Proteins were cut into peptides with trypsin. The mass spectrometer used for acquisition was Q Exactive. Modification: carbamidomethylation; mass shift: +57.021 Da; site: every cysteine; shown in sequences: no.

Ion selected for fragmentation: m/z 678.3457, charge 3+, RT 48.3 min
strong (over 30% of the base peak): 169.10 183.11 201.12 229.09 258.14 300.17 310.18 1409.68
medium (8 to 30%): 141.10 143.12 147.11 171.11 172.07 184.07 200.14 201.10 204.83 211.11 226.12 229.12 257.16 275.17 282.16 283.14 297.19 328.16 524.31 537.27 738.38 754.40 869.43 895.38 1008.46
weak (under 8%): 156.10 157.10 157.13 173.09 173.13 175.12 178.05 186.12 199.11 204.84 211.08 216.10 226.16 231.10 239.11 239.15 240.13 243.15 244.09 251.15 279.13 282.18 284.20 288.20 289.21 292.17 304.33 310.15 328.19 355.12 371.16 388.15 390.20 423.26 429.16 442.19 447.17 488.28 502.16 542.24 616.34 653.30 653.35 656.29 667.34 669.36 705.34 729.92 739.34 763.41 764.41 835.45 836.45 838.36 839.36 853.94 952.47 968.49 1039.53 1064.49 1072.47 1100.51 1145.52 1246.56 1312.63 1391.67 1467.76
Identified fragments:
- 147.11: y1
- 310.18: y2
- 423.26: y3
- 524.31: y4
- 653.35: y5
- 754.40: y6
- 869.43: y7
- 968.49: y8
- 1039.53: y9
- 1312.63: y12
- 1409.68: y13
- 705.34: y13(2+)
- 172.07: b3
- 229.09: b4
- 328.16: b5
- 292.17: y2-H2O
- 1391.67: y13-H2O
- 211.08: b4-H2O
- 310.15: b5-H2O
- 201.10: a4
- 300.17: a5
- 244.09: int. GDA
- 297.19: int. PAK
- 371.16: int. PTGD
- 442.19: int. PTGDA
- 447.17: int. DTET
Peptide: GGGGVPAKPTGDAVDTETIYK, probability 0.99
Elemental formula: C88H141N23O32
Monoisotopic mass: 2032.0113 Da
Precursor error: +2.0 ppm
Share of listed intensity explained: 42%
Bonds covered: 14 of 20
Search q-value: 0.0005
Measured neutral mass: 2032.015 Da
Termini: one end was not made by the enzyme
Stretches of unproven order: P6-K8, T10-D12